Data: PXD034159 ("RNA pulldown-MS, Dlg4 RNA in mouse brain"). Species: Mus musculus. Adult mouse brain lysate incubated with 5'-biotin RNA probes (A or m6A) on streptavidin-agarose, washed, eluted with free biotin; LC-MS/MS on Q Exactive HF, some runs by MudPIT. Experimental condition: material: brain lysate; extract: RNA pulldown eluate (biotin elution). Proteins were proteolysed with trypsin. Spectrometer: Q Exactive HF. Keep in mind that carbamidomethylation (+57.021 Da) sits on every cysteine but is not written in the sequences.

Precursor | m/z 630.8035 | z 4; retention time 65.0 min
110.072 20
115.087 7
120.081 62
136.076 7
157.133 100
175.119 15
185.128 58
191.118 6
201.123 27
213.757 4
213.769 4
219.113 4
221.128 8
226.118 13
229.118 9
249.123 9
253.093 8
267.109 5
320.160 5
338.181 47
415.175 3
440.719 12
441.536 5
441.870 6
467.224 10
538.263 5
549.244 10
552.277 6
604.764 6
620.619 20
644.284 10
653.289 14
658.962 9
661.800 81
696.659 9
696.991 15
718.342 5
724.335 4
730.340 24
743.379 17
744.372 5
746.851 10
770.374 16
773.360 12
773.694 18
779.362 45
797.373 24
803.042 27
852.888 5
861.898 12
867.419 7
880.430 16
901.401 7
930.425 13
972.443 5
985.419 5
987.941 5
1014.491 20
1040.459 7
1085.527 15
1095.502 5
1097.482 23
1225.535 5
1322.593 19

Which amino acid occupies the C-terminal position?
R, arginine.

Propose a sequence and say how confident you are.
LAFTLDHETGLPQGCHIYEYR 99%

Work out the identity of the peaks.
110.07 [imm(H)], 120.08 [imm(F)], 136.08 [imm(Y)], 157.13 [a2], 175.12 [y1], 185.13 [b2], 191.12 [int(AF-CO)], 201.12 [int(LD-CO)], 219.11 [int(AF)], 221.13 [int(FT-CO)], 226.12 [int(PQ)], 229.12 [int(LD)], 249.12 [int(FT)], 253.09 [int(DH)], 267.11 [int(HE)], 320.16 [int(AFT)], 338.18 [y2], 440.72 [y6^2], 441.54 [y10^3], 441.87 [y10^3 isotope], 467.22 [y3], 549.24 [y8^2], 604.76 [y9-NH3^2], 620.62 [y15^3], 653.29 [y10-NH3^2], 658.96 [y16^3], 661.80 [y10^2], 696.66 [y17^3], 696.99 [y17^3 isotope], 718.34 [y11^2], 730.34 [y18^3], 746.85 [y12^2], 779.36 [y19^3], 797.37 [y13^2], 803.04 [y20^3], 852.89 [y14-H2O^2], 861.90 [y14^2], 880.43 [y6], 930.43 [y15^2], 987.94 [y16^2], 1040.46 [y7], 1085.53 [b10], 1097.48 [y8], 1225.54 [y9], 1322.59 [y10]